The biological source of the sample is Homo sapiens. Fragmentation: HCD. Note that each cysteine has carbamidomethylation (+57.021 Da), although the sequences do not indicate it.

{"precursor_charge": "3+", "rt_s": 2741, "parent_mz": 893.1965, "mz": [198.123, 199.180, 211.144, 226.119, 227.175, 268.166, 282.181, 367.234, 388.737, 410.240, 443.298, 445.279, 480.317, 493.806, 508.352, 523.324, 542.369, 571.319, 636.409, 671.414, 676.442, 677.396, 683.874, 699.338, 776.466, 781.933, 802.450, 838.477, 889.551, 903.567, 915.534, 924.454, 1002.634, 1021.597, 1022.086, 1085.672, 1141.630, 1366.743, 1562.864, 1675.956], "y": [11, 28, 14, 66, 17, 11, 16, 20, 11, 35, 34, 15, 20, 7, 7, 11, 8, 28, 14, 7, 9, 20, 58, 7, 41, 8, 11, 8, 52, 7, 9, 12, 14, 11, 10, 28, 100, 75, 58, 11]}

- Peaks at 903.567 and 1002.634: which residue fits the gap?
  That is a gap of 99.067, so it matches valine (V) (residue mass 99.068).

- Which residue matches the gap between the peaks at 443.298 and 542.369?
  Spacing 99.071 -> valine (V), residue mass 99.068.

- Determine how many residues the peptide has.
  It has 25 residues.

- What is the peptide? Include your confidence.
    ILPLAQPAVVLPVPQPEIMEVPKAK 0.99

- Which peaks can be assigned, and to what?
  198.123 -> QP-28 internal, 199.180 -> a2, 211.144 -> LP internal, 226.119 -> QP internal, 227.175 -> b2, 268.166 -> PAV internal, 282.181 -> PLA internal, 367.234 -> PAVV internal, 410.240 -> PLAQ internal, 443.298 -> y4, 480.317 -> PAVVL internal, 508.352 -> b5, 542.369 -> y5, 571.319 -> y10^2+, 636.409 -> b6, 671.414 -> y6, 683.874 -> y12^2+, 699.338 -> PEIMEV internal, 781.933 -> y14^2+, 802.450 -> y7, 838.477 -> y15^2+, 903.567 -> b9, 915.534 -> y8, 1002.634 -> b10, 1021.597 -> y19^2+, 1141.630 -> y10, 1366.743 -> y12, 1562.864 -> y14, 1675.956 -> y15

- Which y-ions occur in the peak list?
  y4, y5, y6, y7, y8, y10, y12, y14, y15 and y19.

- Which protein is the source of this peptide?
  Beta-casein (CSN2, P05814), residues 81 to 105.

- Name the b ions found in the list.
  b2, b5, b6, b9 and b10.

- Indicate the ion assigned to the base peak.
  m/z 1141.630 represents y10, namely the last 10 residues (PEIMEVPKAK), charge 1+.